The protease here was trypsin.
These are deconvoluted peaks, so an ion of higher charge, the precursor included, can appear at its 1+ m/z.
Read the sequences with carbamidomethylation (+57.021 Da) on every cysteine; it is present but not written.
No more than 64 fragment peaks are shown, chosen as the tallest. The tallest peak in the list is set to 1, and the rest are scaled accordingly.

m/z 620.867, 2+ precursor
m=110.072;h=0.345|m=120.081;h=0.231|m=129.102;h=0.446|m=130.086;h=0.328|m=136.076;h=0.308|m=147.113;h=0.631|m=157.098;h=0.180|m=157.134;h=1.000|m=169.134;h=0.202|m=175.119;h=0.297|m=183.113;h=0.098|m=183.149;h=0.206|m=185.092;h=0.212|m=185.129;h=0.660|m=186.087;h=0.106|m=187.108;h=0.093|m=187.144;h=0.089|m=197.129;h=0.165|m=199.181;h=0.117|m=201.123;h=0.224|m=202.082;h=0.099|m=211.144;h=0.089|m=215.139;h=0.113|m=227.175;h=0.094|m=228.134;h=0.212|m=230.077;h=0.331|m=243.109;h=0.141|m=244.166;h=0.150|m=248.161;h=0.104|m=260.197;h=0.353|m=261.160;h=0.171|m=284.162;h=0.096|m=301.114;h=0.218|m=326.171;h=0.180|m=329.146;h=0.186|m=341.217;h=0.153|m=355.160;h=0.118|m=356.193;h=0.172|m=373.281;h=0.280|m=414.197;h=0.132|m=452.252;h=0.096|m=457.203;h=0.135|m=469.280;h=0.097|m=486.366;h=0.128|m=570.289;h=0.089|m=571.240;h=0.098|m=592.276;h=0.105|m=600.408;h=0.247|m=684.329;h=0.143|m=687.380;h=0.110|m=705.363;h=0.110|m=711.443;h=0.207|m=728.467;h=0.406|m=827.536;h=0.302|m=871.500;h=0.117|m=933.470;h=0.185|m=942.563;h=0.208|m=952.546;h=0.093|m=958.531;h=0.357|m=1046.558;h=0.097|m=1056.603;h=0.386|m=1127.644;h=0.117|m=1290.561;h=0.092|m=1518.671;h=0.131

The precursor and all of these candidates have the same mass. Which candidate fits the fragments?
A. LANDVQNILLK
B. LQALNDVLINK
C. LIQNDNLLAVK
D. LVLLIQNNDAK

The answer is A. The b and y ion matches total 12 for A, 3 for B, 4 for C and 2 for D.

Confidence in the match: near certain, 99%
Assigned peaks:
y(1)-H2O	129.102
y(1)-NH3	130.086
y(1)	147.113
a(2)	157.134
b(2)	185.129
int AN	186.087
int IL-CO	199.181
int ND-CO	202.082
int IL	227.175
int VQ	228.134
int ND	230.077
int QN	243.109
y(2)	260.197
int AND	301.114
int NDV	329.146
int NIL	341.217
int QNI	356.193
y(3)	373.281
b(4)	414.197
int NDVQ	457.203
int QNIL	469.280
y(4)	486.366
y(5)	600.408
y(6)-NH3	711.443
y(6)	728.467
y(7)	827.536
y(8)	942.563
y(9)	1056.603
y(10)	1127.644